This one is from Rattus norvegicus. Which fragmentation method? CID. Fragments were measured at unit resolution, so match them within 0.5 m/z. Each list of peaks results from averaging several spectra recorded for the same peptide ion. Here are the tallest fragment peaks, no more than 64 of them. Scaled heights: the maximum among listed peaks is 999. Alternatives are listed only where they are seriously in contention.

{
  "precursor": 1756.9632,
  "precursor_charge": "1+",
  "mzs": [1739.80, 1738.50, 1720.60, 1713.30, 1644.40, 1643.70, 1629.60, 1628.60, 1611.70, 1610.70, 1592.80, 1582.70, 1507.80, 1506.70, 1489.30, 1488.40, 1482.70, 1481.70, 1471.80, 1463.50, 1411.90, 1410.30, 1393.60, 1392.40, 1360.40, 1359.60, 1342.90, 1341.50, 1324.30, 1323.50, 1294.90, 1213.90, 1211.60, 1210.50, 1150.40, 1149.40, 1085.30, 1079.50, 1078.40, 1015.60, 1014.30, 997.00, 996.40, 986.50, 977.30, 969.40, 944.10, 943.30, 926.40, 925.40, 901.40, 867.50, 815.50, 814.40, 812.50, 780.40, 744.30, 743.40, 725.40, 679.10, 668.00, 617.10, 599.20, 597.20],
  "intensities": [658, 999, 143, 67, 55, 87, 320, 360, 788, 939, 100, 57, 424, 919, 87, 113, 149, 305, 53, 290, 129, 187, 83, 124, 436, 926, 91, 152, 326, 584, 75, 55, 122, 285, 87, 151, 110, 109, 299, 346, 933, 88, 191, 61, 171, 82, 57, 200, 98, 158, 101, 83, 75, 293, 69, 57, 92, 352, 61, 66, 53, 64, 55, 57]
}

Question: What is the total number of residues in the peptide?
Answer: Residue count: 16.

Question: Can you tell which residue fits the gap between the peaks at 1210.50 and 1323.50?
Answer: The gap amounts to 113.00; the matching residue is leucine or isoleucine (L/I) at residue mass 113.08.

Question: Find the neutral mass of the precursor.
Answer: Take the m/z, subtract 1.00728, multiply what remains by 1, and you get 1755.956 Da.

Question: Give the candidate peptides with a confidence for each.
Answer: IHFPLATYAPVISAEK
Certainty: 99%

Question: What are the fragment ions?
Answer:
y7	743.40
y8	814.40
y9	977.30
y10	1078.40
y11	1149.40
y13	1359.60
y14	1506.70
y15	1643.70
b8	943.30
b9	1014.30
b11	1210.50
b12	1323.50
b14	1481.70
b15	1610.70
y13-H2O	1341.50
b8-H2O	925.40
b9-H2O	996.40
b14-H2O	1463.50
b15-H2O	1592.80
precursor-NH3	1739.80
y7+i	744.30
y8+i	815.50
b8-H2O+i	926.40
y10+i	1079.50
y11+i	1150.40
b11+i	1211.60
b12+i	1324.30
y13+i	1360.40
b14+i	1482.70
y14+i	1507.80
b15+i	1611.70

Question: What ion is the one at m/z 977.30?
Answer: The peak at m/z 977.30 belongs to y9, i.e. the last 9 residues (YAPVISAEK), charge 1+.

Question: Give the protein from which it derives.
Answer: Tubulin alpha-1A chain (Tuba1a, P68370), residues 265 to 280; it is shared, with other genes numbering 4.